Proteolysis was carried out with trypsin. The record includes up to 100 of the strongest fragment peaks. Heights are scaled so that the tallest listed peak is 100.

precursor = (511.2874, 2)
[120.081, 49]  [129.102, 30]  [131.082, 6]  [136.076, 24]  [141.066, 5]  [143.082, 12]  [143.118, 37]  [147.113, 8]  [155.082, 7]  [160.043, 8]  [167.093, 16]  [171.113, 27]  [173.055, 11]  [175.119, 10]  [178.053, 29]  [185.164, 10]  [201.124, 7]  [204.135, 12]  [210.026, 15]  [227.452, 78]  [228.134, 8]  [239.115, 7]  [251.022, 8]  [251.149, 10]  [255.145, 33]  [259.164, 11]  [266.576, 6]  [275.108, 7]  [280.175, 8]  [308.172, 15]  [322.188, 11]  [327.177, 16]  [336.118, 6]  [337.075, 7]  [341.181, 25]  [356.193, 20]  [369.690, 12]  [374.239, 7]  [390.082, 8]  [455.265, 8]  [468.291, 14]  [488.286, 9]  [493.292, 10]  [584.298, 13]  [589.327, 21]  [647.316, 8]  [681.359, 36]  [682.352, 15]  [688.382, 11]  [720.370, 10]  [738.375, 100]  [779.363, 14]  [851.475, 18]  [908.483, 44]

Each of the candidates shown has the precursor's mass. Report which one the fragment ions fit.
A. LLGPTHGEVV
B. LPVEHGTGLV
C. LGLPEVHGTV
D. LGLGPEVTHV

D; LGLGPEVTHV. b and y ions that find a matching peak: 3 for A, 1 for B, 5 for C and 11 for D.

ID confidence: 99%
Explained peaks: 143.12 is a2, 171.11 is b2, 228.13 is int GLG, 255.15 is y2, 341.18 is y6++, 356.19 is y3, 369.69 is y7++, 455.27 is y4, 584.30 is y5, 681.36 is y6, 720.37 is y7-H2O, 738.38 is y7, 851.48 is y8, 908.48 is y9